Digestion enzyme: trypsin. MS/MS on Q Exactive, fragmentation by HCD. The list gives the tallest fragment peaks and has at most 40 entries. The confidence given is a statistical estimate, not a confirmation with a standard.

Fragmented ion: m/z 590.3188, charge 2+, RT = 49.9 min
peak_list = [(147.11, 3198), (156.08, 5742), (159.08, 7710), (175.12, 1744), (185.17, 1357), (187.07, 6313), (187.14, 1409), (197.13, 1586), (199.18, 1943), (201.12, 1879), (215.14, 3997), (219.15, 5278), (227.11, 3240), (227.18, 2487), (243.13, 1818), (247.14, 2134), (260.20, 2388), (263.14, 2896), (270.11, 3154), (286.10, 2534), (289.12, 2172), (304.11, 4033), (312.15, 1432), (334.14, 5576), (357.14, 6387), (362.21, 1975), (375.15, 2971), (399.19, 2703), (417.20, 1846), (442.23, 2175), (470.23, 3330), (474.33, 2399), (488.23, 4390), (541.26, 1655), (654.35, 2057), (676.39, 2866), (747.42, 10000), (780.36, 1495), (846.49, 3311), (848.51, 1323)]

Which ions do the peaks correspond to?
[(147.11, "y1"), (260.20, "y2"), (474.33, "y4"), (676.39, "y6"), (747.42, "y7"), (846.49, "y8"), (187.07, "b2"), (334.14, "b3"), (159.08, "a2"), (286.10, "int(SDT-H2O)"), (304.11, "int(SDT)"), (375.15, "int(ASDT)"), (417.20, "int(SDTL)")]

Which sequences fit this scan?
DAFVASDTLIK
Estimated probability: 99%

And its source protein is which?
Ribosomal protein (MMYC01_210584, A0A175VN17), residues 108 to 118.

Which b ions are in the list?
b2 and b3.